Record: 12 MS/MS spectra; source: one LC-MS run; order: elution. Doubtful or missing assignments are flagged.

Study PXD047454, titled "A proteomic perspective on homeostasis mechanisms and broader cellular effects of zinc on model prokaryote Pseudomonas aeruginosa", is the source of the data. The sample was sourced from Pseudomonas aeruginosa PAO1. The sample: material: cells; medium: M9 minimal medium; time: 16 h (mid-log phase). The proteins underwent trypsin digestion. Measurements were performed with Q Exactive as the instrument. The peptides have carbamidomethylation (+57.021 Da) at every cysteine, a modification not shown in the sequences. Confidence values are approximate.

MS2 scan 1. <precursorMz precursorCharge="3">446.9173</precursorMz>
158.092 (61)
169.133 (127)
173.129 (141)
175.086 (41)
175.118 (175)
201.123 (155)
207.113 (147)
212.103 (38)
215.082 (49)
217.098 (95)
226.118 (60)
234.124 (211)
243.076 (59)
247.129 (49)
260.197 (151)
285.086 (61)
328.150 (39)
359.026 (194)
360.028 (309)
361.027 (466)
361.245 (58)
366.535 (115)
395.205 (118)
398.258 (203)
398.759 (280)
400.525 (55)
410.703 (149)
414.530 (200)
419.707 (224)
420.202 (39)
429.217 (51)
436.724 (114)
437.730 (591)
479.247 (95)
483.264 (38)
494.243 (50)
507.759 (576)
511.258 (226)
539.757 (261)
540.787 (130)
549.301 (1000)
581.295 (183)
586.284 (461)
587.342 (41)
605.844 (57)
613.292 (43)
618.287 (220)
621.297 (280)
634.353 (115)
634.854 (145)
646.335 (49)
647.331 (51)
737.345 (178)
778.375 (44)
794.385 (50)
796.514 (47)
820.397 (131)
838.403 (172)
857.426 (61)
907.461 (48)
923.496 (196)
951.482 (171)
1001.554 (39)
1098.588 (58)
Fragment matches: y2 at 260.197 | y3 at 361.245 | y5 at 587.342 | y9^2 at 549.301 | y9^3 at 366.535 | y10^2 at 605.844 | y11^2 at 634.353 | y9-NH3^2 at 540.787 | y11^2 M+1 at 634.854
Putative IDs: {"AGLPQREPETLK": 0.99}

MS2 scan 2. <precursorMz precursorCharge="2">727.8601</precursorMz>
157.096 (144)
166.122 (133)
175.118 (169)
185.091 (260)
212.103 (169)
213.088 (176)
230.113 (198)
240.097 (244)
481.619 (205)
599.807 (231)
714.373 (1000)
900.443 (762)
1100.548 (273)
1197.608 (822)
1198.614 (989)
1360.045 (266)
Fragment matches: y1 at 175.118 | y6 at 714.373 | y8 at 900.443 | y10 at 1100.548 | y11 at 1197.608 | b2-H2O at 240.097 | a2 at 230.113 | int(PS-CO) at 157.096 | int(PS) at 185.091 | y11 M+1 at 1198.614
Putative IDs: {"QEPSLGEPLAEER": 0.90}

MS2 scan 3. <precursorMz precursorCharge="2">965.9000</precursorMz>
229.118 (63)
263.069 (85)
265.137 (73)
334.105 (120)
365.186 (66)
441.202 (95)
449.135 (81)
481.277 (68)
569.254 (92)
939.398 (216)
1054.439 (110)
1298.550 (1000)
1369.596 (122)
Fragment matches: y3 at 365.186 | y8 at 939.398 | y9 at 1054.439 | y11 at 1298.550 | y12 at 1369.596 | b2 at 229.118 | b6-CH4SO at 569.254 | int(DM(ox)) at 263.069 | int(ADM(ox)) at 334.105 | int(DADM(ox)) at 449.135
Putative IDs: {"LDADM(ox)APFDSCAQQSMK": 0.90}

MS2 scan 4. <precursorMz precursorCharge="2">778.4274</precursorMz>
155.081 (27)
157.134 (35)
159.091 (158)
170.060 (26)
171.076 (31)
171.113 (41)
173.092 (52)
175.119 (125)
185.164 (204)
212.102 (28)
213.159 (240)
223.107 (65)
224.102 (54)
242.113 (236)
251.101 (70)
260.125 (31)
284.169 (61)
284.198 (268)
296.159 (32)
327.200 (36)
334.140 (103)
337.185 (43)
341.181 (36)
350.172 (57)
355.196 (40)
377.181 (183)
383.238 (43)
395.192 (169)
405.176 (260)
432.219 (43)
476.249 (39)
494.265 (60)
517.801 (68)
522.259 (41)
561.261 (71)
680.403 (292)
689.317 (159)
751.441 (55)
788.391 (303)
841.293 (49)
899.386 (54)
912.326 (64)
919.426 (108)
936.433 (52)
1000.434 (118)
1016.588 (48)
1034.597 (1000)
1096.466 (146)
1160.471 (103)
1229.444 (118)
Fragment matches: y2 at 284.169 | y3 at 383.238 | y6 at 680.403 | y10 at 1034.597 | y10^2 at 517.801 | b2 at 173.092 | b3 at 260.125 | b5 at 522.259 | y10-H2O at 1016.588 | b2-H2O at 155.081 | b3-H2O at 242.113 | b4-H2O at 405.176 | int(VPGS) at 341.181 | int(SYV) at 350.172 | int(PGSI) at 355.196
Putative IDs: {"ATSYVPGSIPSIVHK": 0.90}

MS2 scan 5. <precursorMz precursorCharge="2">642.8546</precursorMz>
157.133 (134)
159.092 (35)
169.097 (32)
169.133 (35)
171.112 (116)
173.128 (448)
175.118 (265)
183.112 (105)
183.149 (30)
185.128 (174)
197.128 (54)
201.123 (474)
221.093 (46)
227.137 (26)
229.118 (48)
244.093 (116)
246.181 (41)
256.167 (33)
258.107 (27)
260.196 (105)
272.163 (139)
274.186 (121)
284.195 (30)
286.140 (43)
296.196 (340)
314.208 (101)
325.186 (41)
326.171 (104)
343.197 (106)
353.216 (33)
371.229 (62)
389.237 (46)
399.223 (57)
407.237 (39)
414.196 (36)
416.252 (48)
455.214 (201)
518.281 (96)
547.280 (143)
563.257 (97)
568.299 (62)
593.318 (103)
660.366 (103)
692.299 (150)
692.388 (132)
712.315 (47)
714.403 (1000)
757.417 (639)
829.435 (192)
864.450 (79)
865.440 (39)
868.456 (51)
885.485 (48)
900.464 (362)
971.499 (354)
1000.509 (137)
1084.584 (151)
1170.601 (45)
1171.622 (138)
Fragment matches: y2 at 260.196 | y3 at 389.237 | y4 at 518.281 | y6 at 714.403 | y7 at 829.435 | y8 at 900.464 | y9 at 971.499 | y10 at 1084.584 | y11 at 1171.622 | b2 at 201.123 | b3 at 314.208 | y3-H2O at 371.229 | b2-H2O at 183.112 | b3-H2O at 296.196 | a2 at 173.128 | int(LA-CO) at 157.133 | int(PV-CO) at 169.133 | int(LA) at 185.128 | int(PV) at 197.128 | int(VE) at 229.118 | int(LAA) at 256.167 | int(AAD) at 258.107 | int(PVE) at 326.171 | int(SLAA) at 343.197 | int(PVEE) at 455.214 | int(PVEEI) at 568.299
Putative IDs: {"ISLAADPVEEIK": 0.99}
Looks chimeric with: GVIHWVPAEGSVECEVR, charge 3, m/z 641.98; its peaks: y1 at 175.118 | y2 at 274.186 | b4 at 407.237 | y4 at 563.257 | b5 at 593.318 | y5 at 692.299 | b6 at 692.388

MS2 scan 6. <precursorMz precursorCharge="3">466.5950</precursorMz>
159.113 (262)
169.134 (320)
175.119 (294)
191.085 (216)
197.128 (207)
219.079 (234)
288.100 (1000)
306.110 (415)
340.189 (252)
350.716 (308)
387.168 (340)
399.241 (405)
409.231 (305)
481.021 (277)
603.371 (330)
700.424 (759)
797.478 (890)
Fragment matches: y5 at 603.371 | y6 at 700.424 | y6^2 at 350.716 | y7 at 797.478 | y7^2 at 399.241 | b2 at 219.079 | b3 at 306.110 | b3-H2O at 288.100 | b4-H2O at 387.168 | a2 at 191.085 | int(VP-CO) at 169.134 | int(VP) at 197.128 | int(PLE) at 340.189
Putative IDs: {"SMSVPVPPLETLK": 0.90}

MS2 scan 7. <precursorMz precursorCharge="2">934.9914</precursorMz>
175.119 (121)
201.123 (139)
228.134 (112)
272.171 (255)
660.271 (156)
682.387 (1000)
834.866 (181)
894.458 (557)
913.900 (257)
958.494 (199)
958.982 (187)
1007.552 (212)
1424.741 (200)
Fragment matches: y1 at 175.119 | y2 at 272.171 | y6 at 682.387 | y9 at 1007.552 | b3 at 228.134
Putative IDs: {"LGGAFSTEVLPDPIAEPR": 0.90}

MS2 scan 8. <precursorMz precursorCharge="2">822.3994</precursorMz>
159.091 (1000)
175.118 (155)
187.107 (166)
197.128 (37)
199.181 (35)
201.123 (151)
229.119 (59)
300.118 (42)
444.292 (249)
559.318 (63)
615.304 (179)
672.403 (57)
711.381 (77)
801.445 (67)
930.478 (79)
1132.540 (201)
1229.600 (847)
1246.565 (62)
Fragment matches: y1 at 175.118 | y4 at 444.292 | y5 at 559.318 | y6 at 672.403 | y7 at 801.445 | y8 at 930.478 | y10 at 1132.540 | y11 at 1229.600 | y11^2 at 615.304 | b2 at 229.119 | a2 at 201.123 | int(PSD) at 300.118 | immonium W at 159.091
Putative IDs: {"DLWPSDEEIDAVVR": 0.99}

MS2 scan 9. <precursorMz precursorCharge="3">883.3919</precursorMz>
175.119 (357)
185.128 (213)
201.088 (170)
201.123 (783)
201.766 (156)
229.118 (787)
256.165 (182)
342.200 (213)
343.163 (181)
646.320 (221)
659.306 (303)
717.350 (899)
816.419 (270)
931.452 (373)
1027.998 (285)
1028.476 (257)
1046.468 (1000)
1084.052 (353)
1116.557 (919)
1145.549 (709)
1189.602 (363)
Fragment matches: y1 at 175.119 | y5 at 646.320 | y6 at 717.350 | y7 at 816.419 | y8 at 931.452 | y9 at 1046.468 | y10 at 1145.549 | b2 at 229.118 | b3 at 342.200 | b6 at 659.306 | y9-H2O at 1028.476 | a2 at 201.123 | int(NEV) at 343.163
Putative IDs: {"DLLDMAVEEDDEGAVDDVANEVER": 0.90}

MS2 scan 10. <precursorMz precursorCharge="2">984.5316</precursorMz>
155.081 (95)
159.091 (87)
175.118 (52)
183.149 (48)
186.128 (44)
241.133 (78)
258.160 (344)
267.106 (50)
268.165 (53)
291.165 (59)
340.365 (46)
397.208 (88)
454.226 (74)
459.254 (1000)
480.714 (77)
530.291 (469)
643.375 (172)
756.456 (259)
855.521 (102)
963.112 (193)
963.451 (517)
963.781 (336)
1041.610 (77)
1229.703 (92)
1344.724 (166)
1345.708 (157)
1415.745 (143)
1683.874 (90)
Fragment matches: y3 at 291.165 | y5 at 459.254 | y6 at 530.291 | y7 at 643.375 | y8 at 756.456 | y9 at 855.521 | y10 at 1041.610 | y12 at 1229.703 | y13 at 1344.724 | y14 at 1415.745 | a2 at 258.160 | int(GP) at 155.081 | int(GPL) at 268.165 | int(PLAD) at 397.208 | immonium W at 159.091
Putative IDs: {"WVGPLADTSWVLLAPAGSK": 0.99}

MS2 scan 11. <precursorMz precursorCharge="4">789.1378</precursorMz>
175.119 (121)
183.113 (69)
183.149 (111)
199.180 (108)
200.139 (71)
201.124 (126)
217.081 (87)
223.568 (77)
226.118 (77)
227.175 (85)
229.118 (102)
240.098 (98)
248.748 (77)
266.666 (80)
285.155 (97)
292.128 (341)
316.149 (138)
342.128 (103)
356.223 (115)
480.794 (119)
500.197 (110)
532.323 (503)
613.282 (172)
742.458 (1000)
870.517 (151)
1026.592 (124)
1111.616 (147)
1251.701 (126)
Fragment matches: y1 at 175.119 | y4 at 532.323 | y4^2 at 266.666 | y6 at 742.458 | y7 at 870.517 | b5 at 500.197 | b6 at 613.282 | int(SL-H2O) at 183.113 | int(SL) at 201.124 | int(SE) at 217.081 | int(QP) at 226.118 | int(LD) at 229.118 | int(YQ) at 292.128 | int(SLD) at 316.149 | int(PED) at 342.128
Putative IDs: {"SPEDALASLDDFSEVYQTSVEQPLPLFR": 0.60}

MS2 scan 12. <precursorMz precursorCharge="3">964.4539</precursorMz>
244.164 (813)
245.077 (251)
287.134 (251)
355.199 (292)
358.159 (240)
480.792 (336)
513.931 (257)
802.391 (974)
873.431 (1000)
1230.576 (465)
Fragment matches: y2 at 244.164 | y7 at 802.391 | y8 at 873.431 | y11 at 1230.576 | y3-H2O at 355.199 | int(ED) at 245.077 | int(SAQ) at 287.134 | int(LDE) at 358.159
Putative IDs: {"GEDSFAAQLDEVSAQLDELASNLDEPK": 0.60}